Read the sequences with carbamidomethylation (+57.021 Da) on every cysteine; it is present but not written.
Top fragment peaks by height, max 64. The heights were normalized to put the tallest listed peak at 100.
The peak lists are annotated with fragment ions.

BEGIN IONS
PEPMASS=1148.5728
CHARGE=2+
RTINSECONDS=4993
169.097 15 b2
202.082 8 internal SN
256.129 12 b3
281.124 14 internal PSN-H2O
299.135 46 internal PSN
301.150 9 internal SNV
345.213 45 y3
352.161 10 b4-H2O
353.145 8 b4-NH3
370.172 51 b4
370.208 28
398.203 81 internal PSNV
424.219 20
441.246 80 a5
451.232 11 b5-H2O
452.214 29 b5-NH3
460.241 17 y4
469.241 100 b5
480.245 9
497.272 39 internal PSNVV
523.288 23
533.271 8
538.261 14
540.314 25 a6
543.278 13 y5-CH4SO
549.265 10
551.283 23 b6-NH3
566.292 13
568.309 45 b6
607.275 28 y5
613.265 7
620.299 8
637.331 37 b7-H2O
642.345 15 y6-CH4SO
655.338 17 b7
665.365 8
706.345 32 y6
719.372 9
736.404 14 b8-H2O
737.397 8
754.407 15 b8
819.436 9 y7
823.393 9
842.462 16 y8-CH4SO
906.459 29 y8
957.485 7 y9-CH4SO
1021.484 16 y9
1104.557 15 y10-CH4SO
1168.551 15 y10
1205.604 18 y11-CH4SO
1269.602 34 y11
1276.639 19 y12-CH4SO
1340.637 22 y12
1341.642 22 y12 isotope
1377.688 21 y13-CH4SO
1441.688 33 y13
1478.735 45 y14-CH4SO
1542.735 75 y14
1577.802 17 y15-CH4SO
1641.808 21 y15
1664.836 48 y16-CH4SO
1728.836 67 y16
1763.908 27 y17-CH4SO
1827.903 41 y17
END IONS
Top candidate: APSNVVSVTTATFDSIVM[+15.9949]DPTK
Estimated probability: 99%
Mods: oxidation on M18; Formula: C99H162N24O36S; Precursor mass error: +0.3 ppm; Intensity explained: 89%; Cleavages seen: 18 of 21; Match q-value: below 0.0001; From protein: protein disulfide-isomerase (EHI_071590, C4MB38); Position in protein: 159-180

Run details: This one is from Entamoeba histolytica HM-1:IMSS. Experimental condition: strain: HM-1:IMSS; material: trophozoites; genotype: HA-EhRacM overexpression; treatment: DSP crosslinking; medium: BIS medium; extract: anti-HA co-immunoprecipitation eluate. Proteolytic enzyme: trypsin. The mass spectrometer was Orbitrap Fusion Lumos.